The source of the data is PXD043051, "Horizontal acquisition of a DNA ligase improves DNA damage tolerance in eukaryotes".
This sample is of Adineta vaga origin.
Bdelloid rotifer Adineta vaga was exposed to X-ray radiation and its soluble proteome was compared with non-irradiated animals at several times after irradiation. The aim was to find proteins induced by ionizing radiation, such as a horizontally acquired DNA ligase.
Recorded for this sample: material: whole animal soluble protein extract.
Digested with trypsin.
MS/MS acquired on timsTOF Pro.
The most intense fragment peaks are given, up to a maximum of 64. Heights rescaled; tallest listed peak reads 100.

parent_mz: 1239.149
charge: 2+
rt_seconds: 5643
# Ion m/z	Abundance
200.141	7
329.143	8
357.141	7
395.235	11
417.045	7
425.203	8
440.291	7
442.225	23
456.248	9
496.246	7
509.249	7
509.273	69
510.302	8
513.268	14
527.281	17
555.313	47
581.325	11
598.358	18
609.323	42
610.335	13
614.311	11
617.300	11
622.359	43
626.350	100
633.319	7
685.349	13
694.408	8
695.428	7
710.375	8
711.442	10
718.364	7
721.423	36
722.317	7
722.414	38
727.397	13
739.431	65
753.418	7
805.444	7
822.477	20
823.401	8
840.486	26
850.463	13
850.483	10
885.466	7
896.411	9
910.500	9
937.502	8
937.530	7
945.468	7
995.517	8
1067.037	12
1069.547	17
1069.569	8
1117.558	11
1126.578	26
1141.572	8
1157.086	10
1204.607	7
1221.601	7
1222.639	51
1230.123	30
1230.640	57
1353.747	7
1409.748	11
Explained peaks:
| m/z | ion |
|---|---|
| 200.14 | a2 |
| 329.14 | internal-NVD |
| 395.24 | y3 |
| 425.20 | b4-NH3 |
| 442.23 | b4 |
| 456.25 | internal-EVIN |
| 509.27 | y4 |
| 555.31 | b5 |
| 598.36 | a6 |
| 609.32 | b6-NH3 |
| 622.36 | y5 |
| 626.35 | b6 |
| 711.44 | a7 |
| 721.42 | y6 |
| 722.41 | b7-NH3 |
| 739.43 | b7 |
| 822.48 | b8-H2O |
| 840.49 | b8 |
| 850.46 | y7 |
| 937.50 | b9-NH3 |
| 1067.04 | y19-H2O++ |
| 1069.55 | b10 |
| 1126.58 | b11 |
| 1141.57 | y9 |
| 1221.60 | y10-NH3 |
| 1222.64 | b12-NH3 |
| 1230.12 | p-H2O++ |
| 1230.64 | p-NH3++ |
Leading candidate: LNVDLALTNDGIPYQEVINTFK, 0.99
Modifications: none | Matched intensity: 72% | Neutral mass: 2476.283 Da | Residues the ladder does not order: L1-D4, N9-D10, I12-P13, Y14-Q15, T20-K22